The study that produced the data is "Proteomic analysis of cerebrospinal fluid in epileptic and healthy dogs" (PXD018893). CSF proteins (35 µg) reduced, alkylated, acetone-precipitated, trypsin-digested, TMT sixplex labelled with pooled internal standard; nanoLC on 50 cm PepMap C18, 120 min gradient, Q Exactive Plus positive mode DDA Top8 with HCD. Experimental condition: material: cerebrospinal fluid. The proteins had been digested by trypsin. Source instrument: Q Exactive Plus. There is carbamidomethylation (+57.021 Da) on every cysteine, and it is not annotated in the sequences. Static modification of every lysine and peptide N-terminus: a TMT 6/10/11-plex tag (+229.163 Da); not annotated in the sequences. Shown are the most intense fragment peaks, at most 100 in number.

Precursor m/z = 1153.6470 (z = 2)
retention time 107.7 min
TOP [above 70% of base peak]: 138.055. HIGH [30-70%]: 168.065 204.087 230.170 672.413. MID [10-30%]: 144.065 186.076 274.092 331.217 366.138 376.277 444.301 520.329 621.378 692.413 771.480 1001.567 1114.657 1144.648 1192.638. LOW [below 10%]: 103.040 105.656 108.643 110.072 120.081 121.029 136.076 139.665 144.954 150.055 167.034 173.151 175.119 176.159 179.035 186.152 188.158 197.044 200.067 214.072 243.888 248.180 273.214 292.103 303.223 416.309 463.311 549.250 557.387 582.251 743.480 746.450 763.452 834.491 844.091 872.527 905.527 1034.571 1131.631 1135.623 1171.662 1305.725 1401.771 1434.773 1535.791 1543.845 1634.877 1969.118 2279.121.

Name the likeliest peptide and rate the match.
TLLDVTELGTEAAAATGSK
Match confidence: 99%

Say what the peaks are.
{"y1 +K": 376.277, "y2 +S": 463.311, "y3 +G": 520.329, "y4 +T": 621.378, "y5 +A": 692.413, "y6 +A": 763.452, "y7 +A": 834.491, "y8 +A": 905.527, "y9 +E": 1034.571, "y10 +T": 1135.623, "y11 +G": 1192.638, "y12 +L": 1305.725, "y13 +E": 1434.773, "y15 +VT": 1634.877, "b1 +T": 331.217, "b2 +L": 444.301, "b3 +L": 557.387, "b4 +D": 672.413, "b5 +V": 771.480, "b6 +T": 872.527, "b7 +E": 1001.567, "b8 +L": 1114.657, "b11 +GTE": 1401.771, "b13 +AA": 1543.845, "a1": 303.223, "a2": 416.309, "precursor-H2O²⁺": 1144.648, "whole tag": 230.170}

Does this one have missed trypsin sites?
None.

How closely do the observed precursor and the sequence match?
The calculated m/z equals 1153.6464; accordingly, the error equals +0.5 ppm.

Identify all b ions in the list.
b1, b2, b3, b4, b5, b6, b7, b8, b11 and b13.